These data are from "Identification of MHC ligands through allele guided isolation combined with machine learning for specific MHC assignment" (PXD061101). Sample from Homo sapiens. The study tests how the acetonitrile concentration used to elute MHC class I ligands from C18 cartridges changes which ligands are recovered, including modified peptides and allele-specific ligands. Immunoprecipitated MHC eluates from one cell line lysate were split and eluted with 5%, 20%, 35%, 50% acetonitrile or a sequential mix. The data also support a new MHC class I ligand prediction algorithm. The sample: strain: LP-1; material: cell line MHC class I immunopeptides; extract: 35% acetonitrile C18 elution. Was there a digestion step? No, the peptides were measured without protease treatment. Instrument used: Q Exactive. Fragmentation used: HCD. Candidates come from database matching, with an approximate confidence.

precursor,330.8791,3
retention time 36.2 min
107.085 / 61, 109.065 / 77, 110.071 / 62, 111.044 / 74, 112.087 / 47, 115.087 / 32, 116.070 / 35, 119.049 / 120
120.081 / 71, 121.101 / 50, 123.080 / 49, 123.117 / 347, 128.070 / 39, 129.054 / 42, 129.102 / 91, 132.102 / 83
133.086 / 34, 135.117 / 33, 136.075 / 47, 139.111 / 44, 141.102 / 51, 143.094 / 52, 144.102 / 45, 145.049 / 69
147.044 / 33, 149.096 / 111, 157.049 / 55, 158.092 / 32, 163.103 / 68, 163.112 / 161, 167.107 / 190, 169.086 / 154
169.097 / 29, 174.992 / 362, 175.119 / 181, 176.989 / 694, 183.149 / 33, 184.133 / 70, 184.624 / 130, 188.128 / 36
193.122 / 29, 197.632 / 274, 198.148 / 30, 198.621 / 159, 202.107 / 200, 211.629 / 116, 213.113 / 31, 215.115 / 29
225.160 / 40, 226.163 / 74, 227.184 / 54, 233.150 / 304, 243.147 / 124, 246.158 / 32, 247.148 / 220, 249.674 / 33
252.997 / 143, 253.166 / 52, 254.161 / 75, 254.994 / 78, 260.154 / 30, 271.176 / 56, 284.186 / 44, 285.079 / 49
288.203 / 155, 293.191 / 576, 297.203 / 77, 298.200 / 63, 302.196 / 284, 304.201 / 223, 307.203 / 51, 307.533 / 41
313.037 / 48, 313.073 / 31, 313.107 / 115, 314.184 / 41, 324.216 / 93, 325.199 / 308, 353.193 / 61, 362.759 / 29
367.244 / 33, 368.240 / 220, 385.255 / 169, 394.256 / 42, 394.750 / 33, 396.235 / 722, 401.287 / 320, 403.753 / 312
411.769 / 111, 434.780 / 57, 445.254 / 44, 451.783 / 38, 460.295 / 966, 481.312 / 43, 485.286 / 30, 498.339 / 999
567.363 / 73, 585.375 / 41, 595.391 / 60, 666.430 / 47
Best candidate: APARPLRLP
Posterior probability: 50%
Other candidates: APRAPLRLP, probability 45%
Neutral mass: 989.615 Da
Matched peaks under the best match:
| m/z | ion |
|---|---|
| 498.339 | y4 |
| 460.295 | y8++ |
| 396.235 | b4 |
| 325.199 | prec-NH3+++ |
| 247.148 | b5++ |
| 368.240 | a4 |
| 385.255 | y3 |
| 198.621 | b4++ |
| 411.769 | y7++ |
| 298.200 | y5++ |
| 595.391 | y5 |
| 141.102 | a2 |
| 112.087 | imm. R-NH3 |
| 481.312 | y4-NH3 |
| 451.783 | y8-NH3++ |
| 116.070 | y1 |
| 249.674 | y4++ |
| 367.244 | y3-H2O |
| 169.097 | b2 |